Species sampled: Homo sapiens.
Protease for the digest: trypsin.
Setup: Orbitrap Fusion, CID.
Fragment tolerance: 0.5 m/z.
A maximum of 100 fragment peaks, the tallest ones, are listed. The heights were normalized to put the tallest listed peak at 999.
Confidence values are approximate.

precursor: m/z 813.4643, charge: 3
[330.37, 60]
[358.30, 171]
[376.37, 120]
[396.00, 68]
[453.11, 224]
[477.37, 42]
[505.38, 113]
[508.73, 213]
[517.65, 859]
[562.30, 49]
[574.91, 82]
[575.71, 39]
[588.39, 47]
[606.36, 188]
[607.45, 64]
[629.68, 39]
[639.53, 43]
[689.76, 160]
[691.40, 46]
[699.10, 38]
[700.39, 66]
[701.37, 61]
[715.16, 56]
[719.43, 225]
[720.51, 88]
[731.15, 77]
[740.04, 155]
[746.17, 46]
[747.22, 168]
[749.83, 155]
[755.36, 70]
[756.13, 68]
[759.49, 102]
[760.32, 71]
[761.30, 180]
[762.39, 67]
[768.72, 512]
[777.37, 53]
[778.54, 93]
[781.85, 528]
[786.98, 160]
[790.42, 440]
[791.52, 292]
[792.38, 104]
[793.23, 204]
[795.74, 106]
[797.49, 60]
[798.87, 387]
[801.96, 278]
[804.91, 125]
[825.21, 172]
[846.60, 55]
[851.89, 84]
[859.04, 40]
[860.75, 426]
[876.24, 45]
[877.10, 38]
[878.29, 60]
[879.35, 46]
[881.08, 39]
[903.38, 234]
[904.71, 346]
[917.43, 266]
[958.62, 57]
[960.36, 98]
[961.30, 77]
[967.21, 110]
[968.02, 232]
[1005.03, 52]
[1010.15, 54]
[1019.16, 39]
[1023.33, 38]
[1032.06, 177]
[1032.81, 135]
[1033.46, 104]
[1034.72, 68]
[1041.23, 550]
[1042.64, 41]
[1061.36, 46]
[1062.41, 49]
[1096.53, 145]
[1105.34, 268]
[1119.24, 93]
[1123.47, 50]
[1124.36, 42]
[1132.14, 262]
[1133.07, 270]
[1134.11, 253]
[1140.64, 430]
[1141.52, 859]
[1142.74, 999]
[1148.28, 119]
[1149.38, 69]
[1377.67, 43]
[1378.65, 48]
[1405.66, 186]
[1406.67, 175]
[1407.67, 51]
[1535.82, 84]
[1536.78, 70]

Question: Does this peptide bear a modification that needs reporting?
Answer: Yes. The peptide carries the following: a TMT 6/10/11-plex tag on the N-terminus, a TMT 6/10/11-plex tag on K15 and a TMT 6/10/11-plex tag on K16.

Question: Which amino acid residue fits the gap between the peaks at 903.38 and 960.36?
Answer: The separation is 56.98, consistent with glycine (G) at residue mass 57.02.

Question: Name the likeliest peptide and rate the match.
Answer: (tmt)-QFTLALGTTQDENGK(tmt)K(tmt) (99%)

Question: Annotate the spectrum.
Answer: 376.37 -> y1 +K(tmt), 904.71 -> y4 +NGK(tmt), 453.11 -> y4++, 1033.46 -> y5 +E, 517.65 -> y5++, 574.91 -> y6++ +D, 1377.67 -> y8 +TQ, 689.76 -> y8++, 740.04 -> y9++ +T, 1535.82 -> y10 +G, 768.72 -> y10++, 860.75 -> y12++ +AL, 917.43 -> y13++ +L, 968.02 -> y14++ +T, 1041.23 -> y15++ +F, 505.38 -> b2 +(tmt)-QF, 606.36 -> b3 +T, 719.43 -> b4 +L, 903.38 -> b6 +AL, 960.36 -> b7 +G, 1405.66 -> b11, 588.39 -> b3-H2O, 477.37 -> a2, 358.30 -> b1 or y1-H2O, 790.42 -> y3 or b5, 825.21 -> y11++ or b13++, 1032.06 -> b15++ or y15-H2O++, 607.45 -> b3 iso1, 720.51 -> b4 iso1, 961.30 -> b7 iso1, 1406.67 -> b11 iso1, 1536.78 -> y10 iso1

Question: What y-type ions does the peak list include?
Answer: y1, y4, y5, y6, y8, y9, y10, y12, y13, y14 and y15.

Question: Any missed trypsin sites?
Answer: Yes, 1; the enzyme did not cut after K15.

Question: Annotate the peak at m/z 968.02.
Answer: The ion y14++ gives the peak at m/z 968.02; it corresponds to the last 14 residues (TLALGTTQDENGKK), charge 2+.